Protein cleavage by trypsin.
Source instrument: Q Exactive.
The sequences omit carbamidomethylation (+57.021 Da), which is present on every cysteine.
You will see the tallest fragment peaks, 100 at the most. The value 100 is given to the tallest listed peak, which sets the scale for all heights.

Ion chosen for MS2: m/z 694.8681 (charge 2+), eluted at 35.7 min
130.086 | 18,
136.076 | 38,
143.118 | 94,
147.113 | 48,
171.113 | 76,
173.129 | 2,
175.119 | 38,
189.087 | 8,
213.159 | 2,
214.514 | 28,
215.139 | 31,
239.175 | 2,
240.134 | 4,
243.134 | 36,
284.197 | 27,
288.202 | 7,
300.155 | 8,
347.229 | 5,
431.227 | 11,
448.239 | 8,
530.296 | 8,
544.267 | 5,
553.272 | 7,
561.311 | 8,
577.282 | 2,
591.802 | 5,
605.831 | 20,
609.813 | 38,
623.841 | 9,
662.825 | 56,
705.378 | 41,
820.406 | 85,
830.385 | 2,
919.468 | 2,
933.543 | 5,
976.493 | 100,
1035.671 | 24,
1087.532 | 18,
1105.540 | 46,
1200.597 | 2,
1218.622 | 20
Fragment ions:
ion	m/z
y1	147.11
y4	448.24
y5	577.28
y6	705.38
y7	820.41
y8	919.47
y9	976.49
y10	1105.54
y10 2+	553.27
y11	1218.62
y11 2+	609.81
b2	171.11
b3	284.20
y1-NH3	130.09
y10-H2O	1087.53
y10-H2O 2+	544.27
a2	143.12
internal VL	213.16
internal LE-CO	215.14
internal LE	243.13
internal LEG	300.16
Suggested sequence: AVLEGVN[Deamidated]KETAEK 99%
Theoretical neutral mass: 1387.7195 Da | Intensity explained: 72% | Bonds covered: 9 of 12 | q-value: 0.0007 | Observed mass: 1387.722 Da